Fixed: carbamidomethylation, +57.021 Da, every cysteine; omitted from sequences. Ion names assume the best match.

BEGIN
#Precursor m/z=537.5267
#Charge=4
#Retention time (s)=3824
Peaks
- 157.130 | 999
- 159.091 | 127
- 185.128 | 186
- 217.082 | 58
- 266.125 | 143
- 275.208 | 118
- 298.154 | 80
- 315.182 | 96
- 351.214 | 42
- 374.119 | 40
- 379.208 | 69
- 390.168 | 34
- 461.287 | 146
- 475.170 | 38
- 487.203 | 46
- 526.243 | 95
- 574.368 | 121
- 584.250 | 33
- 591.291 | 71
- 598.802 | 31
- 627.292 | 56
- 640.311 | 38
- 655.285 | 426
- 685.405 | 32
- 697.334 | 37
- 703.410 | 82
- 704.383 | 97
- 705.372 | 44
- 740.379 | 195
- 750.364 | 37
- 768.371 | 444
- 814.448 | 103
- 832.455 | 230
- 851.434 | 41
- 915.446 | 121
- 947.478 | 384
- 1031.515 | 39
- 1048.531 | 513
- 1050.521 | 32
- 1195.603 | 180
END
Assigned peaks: 275.21: y2 | 461.29: y3 | 574.37: y4 | 703.41: y5 | 832.46: y6 | 947.48: y7 | 1048.53: y8 | 1195.60: y9 | 185.13: b2 | 685.41: y5-H2O | 814.45: y6-H2O | 1031.52: y8-NH3 | 157.13: a2 | 217.08: internal TD | 266.13: internal AGH | 315.18: internal WK | 374.12: internal DEE | 379.21: internal IAGH | 390.17: internal LM[Oxidation]E | 475.17: internal TDEE | 487.20: internal DEEL | 159.09: W immonium
Interpretation: AIAGHLM[Oxidation]ELFTDEELWKK
Certainty: 99%
Calculated mass: 2146.0769 Da; Matched intensity: 66%; Cleavages seen: 9 of 17; Residues the ladder does not order: A1-I2, A3-L9

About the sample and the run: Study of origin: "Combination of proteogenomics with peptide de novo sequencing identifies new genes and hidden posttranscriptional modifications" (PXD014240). organism=Sordaria macrospora. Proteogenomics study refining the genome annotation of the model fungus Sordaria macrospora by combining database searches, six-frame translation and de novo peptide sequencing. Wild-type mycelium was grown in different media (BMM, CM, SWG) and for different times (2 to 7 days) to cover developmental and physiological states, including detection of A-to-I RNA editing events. The sample: strain: R19027 (wild type); genotype: wild type; genome: PRJNA391581; material: mycelium; time: 7 days; medium: BMM liquid medium; method: trypsin digestion, pH 8. Digested with trypsin.